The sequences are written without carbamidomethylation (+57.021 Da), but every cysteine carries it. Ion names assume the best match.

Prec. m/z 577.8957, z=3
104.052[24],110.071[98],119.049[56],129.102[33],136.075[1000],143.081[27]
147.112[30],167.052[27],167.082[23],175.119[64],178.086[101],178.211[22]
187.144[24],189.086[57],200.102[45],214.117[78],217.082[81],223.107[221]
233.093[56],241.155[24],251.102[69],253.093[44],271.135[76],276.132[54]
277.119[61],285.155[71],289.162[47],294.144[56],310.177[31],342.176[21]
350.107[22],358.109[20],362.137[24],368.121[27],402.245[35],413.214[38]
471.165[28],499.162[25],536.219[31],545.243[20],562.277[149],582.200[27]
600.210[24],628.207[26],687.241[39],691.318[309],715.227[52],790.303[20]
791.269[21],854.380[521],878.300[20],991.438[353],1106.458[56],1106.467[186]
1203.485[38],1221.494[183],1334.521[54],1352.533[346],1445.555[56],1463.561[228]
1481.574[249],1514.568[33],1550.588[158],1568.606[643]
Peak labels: y1 175.119, y2 289.162, y3 402.245, y4 562.277, y5 691.318, y6 854.380, y7 991.438, y8 1106.467, y9 1221.494, y10 1352.533, y11 1481.574, y12 1568.606, b2 251.102, b7 878.300, y9-H2O 1203.485, y10-H2O 1334.521, y11-H2O 1463.561, y12-H2O 1550.588, b2-H2O 233.093, b3-H2O 362.137, a2 223.107, internal-SE-CO 189.086, internal-SE 217.082, internal-DH 253.093, internal-DDH 368.121, internal-MDDH 499.162, imm(M) 104.052, imm(H) 110.071, imm(Y) 136.075
ID: YSEMDDHYECLNR
P(correct): 0.99
Chemical formula: C71H102N20O27S2
Calculated mass: 1730.6665 Da
Explained intensity: 79%
Backbone bonds with an ion: 12 of 12
Neutral mass: 1730.665 Da

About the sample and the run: Proteins were proteolysed with trypsin. Instrument: Orbitrap Fusion Lumos.